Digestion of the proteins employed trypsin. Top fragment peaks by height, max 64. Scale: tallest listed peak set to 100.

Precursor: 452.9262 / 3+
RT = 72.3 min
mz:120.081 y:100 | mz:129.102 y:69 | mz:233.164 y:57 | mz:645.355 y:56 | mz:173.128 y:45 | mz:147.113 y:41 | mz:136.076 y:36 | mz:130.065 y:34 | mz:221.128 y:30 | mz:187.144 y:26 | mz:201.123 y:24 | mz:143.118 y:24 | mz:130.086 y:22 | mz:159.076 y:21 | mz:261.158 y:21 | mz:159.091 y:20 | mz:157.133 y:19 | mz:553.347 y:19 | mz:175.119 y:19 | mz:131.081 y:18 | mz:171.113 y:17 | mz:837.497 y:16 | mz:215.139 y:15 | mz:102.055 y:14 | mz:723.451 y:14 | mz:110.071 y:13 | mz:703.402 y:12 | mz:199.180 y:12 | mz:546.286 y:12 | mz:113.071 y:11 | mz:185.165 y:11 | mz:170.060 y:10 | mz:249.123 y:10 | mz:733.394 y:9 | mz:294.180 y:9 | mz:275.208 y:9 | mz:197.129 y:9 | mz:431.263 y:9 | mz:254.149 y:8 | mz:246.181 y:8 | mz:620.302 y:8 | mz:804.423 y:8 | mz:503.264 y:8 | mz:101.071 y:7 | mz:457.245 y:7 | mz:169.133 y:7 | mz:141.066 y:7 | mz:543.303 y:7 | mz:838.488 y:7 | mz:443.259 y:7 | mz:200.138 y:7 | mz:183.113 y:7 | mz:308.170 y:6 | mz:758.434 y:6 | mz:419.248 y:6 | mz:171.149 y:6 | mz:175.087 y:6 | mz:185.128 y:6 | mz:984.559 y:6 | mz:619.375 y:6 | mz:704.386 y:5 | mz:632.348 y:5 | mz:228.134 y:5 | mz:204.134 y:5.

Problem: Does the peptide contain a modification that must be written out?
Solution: None.

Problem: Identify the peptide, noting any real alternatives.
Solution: GTLTFNGIGHIVK
Certainty: 0.99

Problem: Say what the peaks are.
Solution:
110.071 imm H
120.081 imm F
129.102 y1-H2O+
130.086 y1-NH3+
131.081 a2+
141.066 b2-H2O+
147.113 y1+
159.076 b2+
228.134 int. GIG
246.181 y2+
254.149 b3-H2O+
308.170 int. IGH
419.248 y8++
543.303 y10++
553.347 y5+
723.451 y7+
804.423 b8+
837.497 y8+
984.559 y9+

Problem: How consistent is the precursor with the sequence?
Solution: Against the calculated m/z of 452.9260, the error is +0.5 ppm.

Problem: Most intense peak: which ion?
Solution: m/z 120.081 is identified as imm F, representing the immonium ion of phenylalanine.